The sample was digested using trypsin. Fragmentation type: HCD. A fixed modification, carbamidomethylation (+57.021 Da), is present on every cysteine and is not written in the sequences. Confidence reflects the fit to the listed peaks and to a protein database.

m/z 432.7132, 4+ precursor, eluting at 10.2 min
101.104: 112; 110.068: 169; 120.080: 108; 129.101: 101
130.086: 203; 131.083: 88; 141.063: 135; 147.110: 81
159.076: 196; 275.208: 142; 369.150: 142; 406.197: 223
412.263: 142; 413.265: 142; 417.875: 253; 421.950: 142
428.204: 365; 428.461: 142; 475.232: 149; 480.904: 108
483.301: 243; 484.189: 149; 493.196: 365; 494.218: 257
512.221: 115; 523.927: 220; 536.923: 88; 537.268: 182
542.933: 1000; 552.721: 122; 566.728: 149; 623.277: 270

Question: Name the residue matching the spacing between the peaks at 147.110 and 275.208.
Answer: Between the peaks lies a gap of 128.098, matching lysine (K), for which the residue mass is 128.095.

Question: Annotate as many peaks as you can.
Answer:
  147.110 y1 +K
  275.208 y2 +K
  412.263 y3 +H
  483.301 y4 +A
  480.904 y11 3+
  523.927 y12 3+ +E
  542.933 y13 3+ +G
  159.076 b2 +TG
  493.196 b8 2+
  566.728 b9 2+ +F
  623.277 b10 2+ +L
  129.101 y1-H2O
  130.086 y1-NH3
  141.063 b2-H2O
  484.189 b8-H2O 2+
  131.083 a2
  428.204 precursor-H2O 4+
  428.461 precursor-NH3 4+
  120.080 immonium F

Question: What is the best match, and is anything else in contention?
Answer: TGEERHDCFLAHKK (prob. 0.99)

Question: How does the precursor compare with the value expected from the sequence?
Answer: That is an error of +1.6 ppm, since the calculated m/z is 432.7125.